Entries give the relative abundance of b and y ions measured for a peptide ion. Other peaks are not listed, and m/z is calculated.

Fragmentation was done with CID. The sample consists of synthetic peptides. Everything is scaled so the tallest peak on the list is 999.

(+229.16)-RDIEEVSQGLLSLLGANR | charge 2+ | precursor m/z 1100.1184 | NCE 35
#1 (386.271 209) (b(1))
#2 (417.220 139) (y(4))
#3 (478.798 23) (y(9) 2+)
#4 (501.298 534) (b(2))
#5 (530.305 186) (y(5))
#6 (571.338 23) (y(11) 2+)
#7 (614.382 163) (b(3))
#8 (614.854 70) (y(12) 2+)
#9 (622.328 163) (b(9) 2+)
#10 (643.389 139) (y(6))
#11 (664.388 46) (y(13) 2+)
#12 (678.870 116) (b(10) 2+)
#13 (728.910 70) (y(14) 2+)
#14 (730.421 256) (y(7))
#15 (735.412 209) (b(11) 2+)
#16 (743.425 837) (b(4))
#17 (778.928 349) (b(12) 2+)
#18 (793.431 46) (y(15) 2+)
#19 (835.470 279) (b(13) 2+)
#20 (843.505 232) (y(8))
#21 (872.468 720) (b(5))
#22 (892.012 116) (b(14) 2+)
#23 (907.486 46) (y(17) 2+)
#24 (920.523 232) (b(15) 2+)
#25 (956.041 163) (b(16) 2+)
#26 (956.589 581) (y(9))
#27 (971.536 302) (b(6))
#28 (1013.063 372) (b(17) 2+)
#29 (1013.610 813) (y(10))
#30 (1058.568 372) (b(7))
#31 (1141.669 163) (y(11))
#32 (1186.627 256) (b(8))
#33 (1228.701 418) (y(12))
#34 (1243.648 139) (b(9))
#35 (1327.769 906) (y(13))
#36 (1356.732 139) (b(10))
#37 (1456.812 999) (y(14))
#38 (1469.816 325) (b(11))
#39 (1556.848 93) (b(12))
#40 (1585.854 209) (y(15))
#41 (1669.932 116) (b(13))
#42 (1698.938 767) (y(16))
#43 (1783.016 163) (b(14))
#44 (1813.965 441) (y(17))
#45 (1911.075 70) (b(16))

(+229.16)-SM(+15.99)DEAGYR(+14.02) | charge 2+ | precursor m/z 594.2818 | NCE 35
#1 (189.135 130) (y(1))
#2 (240.632 10) (y(4) 2+)
#3 (317.202 80) (b(1))
#4 (352.198 30) (y(2))
#5 (362.667 10) (y(6) 2+)
#6 (409.219 40) (y(3))
#7 (436.184 30) (y(7) 2+)
#8 (464.238 90) (b(2))
#9 (480.257 559) (y(4))
#10 (579.265 849) (b(3))
#11 (609.299 999) (y(5))
#12 (708.307 280) (b(4))
#13 (724.326 80) (y(6))
#14 (779.344 70) (b(5))
#15 (836.366 170) (b(6))
#16 (871.361 40) (y(7))
#17 (999.429 310) (b(7))

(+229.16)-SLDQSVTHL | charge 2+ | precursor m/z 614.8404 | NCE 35
#1 (269.161 180) (y(2))
#2 (317.202 20) (b(1))
#3 (342.687 20) (y(6) 2+)
#4 (370.208 170) (y(3))
#5 (400.201 60) (y(7) 2+)
#6 (430.286 30) (b(2))
#7 (456.743 30) (y(8) 2+)
#8 (469.277 30) (y(4))
#9 (545.313 360) (b(3))
#10 (549.293 999) (b(8) 2+)
#11 (556.309 60) (y(5))
#12 (673.372 70) (b(4))
#13 (684.367 110) (y(6))
#14 (760.404 110) (b(5))
#15 (799.394 40) (y(7))
#16 (859.472 390) (b(6))
#17 (912.479 20) (y(8))
#18 (960.520 529) (b(7))

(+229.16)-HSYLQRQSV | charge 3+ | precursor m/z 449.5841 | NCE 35
#1 (184.118 20) (b(1) 2+)
#2 (205.118 60) (y(2))
#3 (227.634 50) (b(2) 2+)
#4 (309.166 430) (b(3) 2+)
#5 (333.177 20) (y(3))
#6 (365.714 500) (y(6) 2+)
#7 (367.229 240) (b(1))
#8 (429.737 170) (b(5) 2+)
#9 (454.261 140) (b(2))
#10 (489.278 210) (y(4))
#11 (490.762 90) (y(8) 2+)
#12 (507.788 90) (b(6) 2+)
#13 (571.817 320) (b(7) 2+)
#14 (615.333 500) (b(8) 2+)
#15 (617.324 999) (b(3))
#16 (730.409 440) (b(4))
#17 (893.484 20) (y(7))

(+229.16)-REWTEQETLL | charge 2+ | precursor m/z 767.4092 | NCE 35
#1 (245.186 10) (y(2))
#2 (386.271 30) (b(1))
#3 (466.245 90) (b(5) 2+)
#4 (515.314 60) (b(2))
#5 (530.275 120) (b(6) 2+)
#6 (594.796 470) (b(7) 2+)
#7 (603.335 30) (y(5))
#8 (645.320 999) (b(8) 2+)
#9 (701.393 779) (b(3))
#10 (802.441 20) (b(4))
#11 (931.484 120) (b(5))
#12 (1019.504 10) (y(8))
#13 (1059.542 50) (b(6))
#14 (1188.585 80) (b(7))
#15 (1289.632 60) (b(8))
#16 (1402.716 10) (b(9))

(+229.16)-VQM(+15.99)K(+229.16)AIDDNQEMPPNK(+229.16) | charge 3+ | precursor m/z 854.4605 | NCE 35
#1 (342.716 129) (y(4) 2+)
#2 (376.276 97) (y(1))
#3 (490.319 64) (y(2))
#4 (573.359 64) (b(6) 2+)
#5 (587.371 193) (y(3))
#6 (630.873 193) (b(7) 2+)
#7 (684.424 999) (y(4))
#8 (688.386 387) (b(8) 2+)
#9 (745.408 97) (b(9) 2+)
#10 (800.896 97) (y(12) 2+)
#11 (809.437 193) (b(10) 2+)
#12 (815.465 226) (y(5))
#13 (873.958 483) (b(11) 2+)
#14 (939.479 741) (b(12) 2+)
#15 (944.507 64) (y(6))
#16 (1093.553 32) (b(15) 2+)
#17 (1186.609 193) (y(8))
#18 (1301.636 97) (y(9))

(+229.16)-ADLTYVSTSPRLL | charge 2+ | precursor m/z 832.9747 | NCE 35
#1 (301.207 117) (b(1))
#2 (401.287 11) (y(3))
#3 (416.234 999) (b(2))
#4 (498.340 191) (y(4))
#5 (529.318 244) (b(3))
#6 (568.819 32) (y(10) 2+)
#7 (585.372 138) (y(5))
#8 (630.366 308) (b(4))
#9 (686.420 128) (y(6))
#10 (710.885 861) (b(11) 2+)
#11 (767.427 202) (b(12) 2+)
#12 (773.452 468) (y(7))
#13 (793.429 531) (b(5))
#14 (872.520 298) (y(8))
#15 (892.498 531) (b(6))
#16 (979.530 202) (b(7))
#17 (1035.583 383) (y(9))
#18 (1080.578 74) (b(8))
#19 (1136.631 468) (y(10))
#20 (1167.609 159) (b(9))
#21 (1249.715 914) (y(11))
#22 (1364.742 255) (y(12))

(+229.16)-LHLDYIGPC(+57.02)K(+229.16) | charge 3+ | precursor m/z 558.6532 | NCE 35
#1 (268.657 30) (y(2) 2+)
#2 (297.202 10) (b(3) 2+)
#3 (317.183 519) (y(3) 2+)
#4 (343.254 20) (b(1))
#5 (345.694 869) (y(4) 2+)
#6 (354.716 110) (b(4) 2+)
#7 (376.276 240) (y(1))
#8 (402.236 160) (y(5) 2+)
#9 (436.247 749) (b(5) 2+)
#10 (480.313 30) (b(2))
#11 (483.768 110) (y(6) 2+)
#12 (492.789 889) (b(6) 2+)
#13 (521.300 999) (b(7) 2+)
#14 (536.306 250) (y(2))
#15 (541.281 10) (y(7) 2+)
#16 (593.397 50) (b(3))
#17 (633.359 460) (y(3))
#18 (649.842 300) (b(9) 2+)
#19 (690.381 759) (y(4))
#20 (708.424 60) (b(4))
#21 (803.465 30) (y(5))
#22 (871.488 120) (b(5))
#23 (966.528 20) (y(6))
#24 (984.572 300) (b(6))
#25 (1041.593 150) (b(7))